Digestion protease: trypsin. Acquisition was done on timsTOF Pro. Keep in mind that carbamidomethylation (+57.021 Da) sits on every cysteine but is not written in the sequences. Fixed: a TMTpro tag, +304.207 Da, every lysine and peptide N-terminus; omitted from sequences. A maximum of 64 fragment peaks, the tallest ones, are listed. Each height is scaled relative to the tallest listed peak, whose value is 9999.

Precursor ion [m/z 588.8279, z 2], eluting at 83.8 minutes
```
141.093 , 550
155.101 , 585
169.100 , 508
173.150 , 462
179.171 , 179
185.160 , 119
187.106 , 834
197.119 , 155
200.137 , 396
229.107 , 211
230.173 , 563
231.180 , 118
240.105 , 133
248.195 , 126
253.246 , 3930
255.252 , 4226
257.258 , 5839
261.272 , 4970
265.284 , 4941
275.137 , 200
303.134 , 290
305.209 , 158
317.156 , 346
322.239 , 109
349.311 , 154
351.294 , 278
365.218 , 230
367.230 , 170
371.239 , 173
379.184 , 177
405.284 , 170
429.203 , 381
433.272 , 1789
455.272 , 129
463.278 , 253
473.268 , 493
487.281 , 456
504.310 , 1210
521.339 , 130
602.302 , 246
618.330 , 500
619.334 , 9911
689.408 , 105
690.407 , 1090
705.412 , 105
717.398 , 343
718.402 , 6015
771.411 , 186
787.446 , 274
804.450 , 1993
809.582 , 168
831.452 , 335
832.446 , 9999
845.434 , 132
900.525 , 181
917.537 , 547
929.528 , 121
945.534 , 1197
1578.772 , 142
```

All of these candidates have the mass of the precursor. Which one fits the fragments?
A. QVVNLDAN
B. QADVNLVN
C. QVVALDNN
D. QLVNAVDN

QADVNLVN, option B.

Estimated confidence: 0.95
What each peak is:
433.272,b1
504.310,b2
619.334,b3
718.402,b4
832.446,b5
945.534,b6
487.281,b2-NH3
602.302,b3-NH3
405.284,a1
690.407,a4
804.450,a5
917.537,a6